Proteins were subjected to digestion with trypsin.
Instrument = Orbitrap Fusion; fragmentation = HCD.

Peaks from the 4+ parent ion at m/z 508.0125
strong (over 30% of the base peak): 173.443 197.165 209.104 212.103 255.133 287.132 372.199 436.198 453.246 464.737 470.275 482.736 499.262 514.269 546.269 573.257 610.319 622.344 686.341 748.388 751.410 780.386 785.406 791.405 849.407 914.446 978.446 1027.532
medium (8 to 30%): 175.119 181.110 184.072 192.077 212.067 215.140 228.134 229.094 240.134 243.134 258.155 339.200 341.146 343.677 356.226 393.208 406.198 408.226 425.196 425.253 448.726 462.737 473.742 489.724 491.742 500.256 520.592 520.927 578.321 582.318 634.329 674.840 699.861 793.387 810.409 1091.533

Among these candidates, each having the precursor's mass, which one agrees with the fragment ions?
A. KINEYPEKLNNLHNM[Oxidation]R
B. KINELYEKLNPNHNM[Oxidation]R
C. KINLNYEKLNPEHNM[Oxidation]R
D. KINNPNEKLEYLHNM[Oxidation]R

Candidate D. Matches among the b and y ions: 8 for A, 5 for B, 5 for C and 18 for D.

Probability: 99%
Fragment ions: 573.257 (y4); 453.246 (b4-17); 372.199 (y3-64); 436.198 (y3); 785.406 (y6-64); 914.446 (y7-64); 287.132 (y4(2+)); 748.388 (y12-64(2+)); 622.344 (y5-64); 1027.532 (y8-64); 780.386 (y12(2+)); 255.133 (y4-64(2+)); 546.269 (y8(2+)); 470.275 (b4); 514.269 (y8-64(2+)); 849.407 (y6); 978.446 (y7); 686.341 (y5); 610.319 (y9(2+)); 341.146 (internal-PNE); 520.927 (y12(3+) M+1); 578.321 (y9-64(2+)); 343.677 (y5(2+)); 520.592 (y12(3+)); 1091.533 (y8); 406.198 (internal-LEY); 793.387 (b7-17); 175.119 (y1); 810.409 (b7); 489.724 (y7(2+)); 674.840 (y10(2+)); 258.155 (y2-64); 356.226 (b3); 339.200 (b3-17)